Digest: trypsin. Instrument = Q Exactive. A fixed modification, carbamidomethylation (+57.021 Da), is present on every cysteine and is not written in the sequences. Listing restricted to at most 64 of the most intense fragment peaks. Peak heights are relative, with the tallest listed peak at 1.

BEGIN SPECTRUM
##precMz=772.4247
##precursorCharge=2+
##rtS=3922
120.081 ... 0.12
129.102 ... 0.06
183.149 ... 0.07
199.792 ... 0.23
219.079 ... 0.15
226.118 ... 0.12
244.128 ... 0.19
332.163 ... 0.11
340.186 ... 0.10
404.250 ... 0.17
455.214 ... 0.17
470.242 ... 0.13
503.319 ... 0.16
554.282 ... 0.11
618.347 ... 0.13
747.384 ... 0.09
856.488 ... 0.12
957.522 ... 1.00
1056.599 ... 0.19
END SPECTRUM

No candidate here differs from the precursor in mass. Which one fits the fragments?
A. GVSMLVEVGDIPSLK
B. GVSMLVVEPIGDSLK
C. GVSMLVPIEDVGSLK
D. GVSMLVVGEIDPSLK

It's C: GVSMLVPIEDVGSLK.

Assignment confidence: 99%
Identified fragments:
a2: 129.102
SM internal: 219.079
b3-18: 226.118
b3: 244.128
SML internal: 332.163
PIE internal: 340.186
y4: 404.250
PIED internal: 455.214
b5-18: 470.242
y5: 503.319
PIEDV internal: 554.282
y6: 618.347
y7: 747.384
y9: 957.522
y10: 1056.599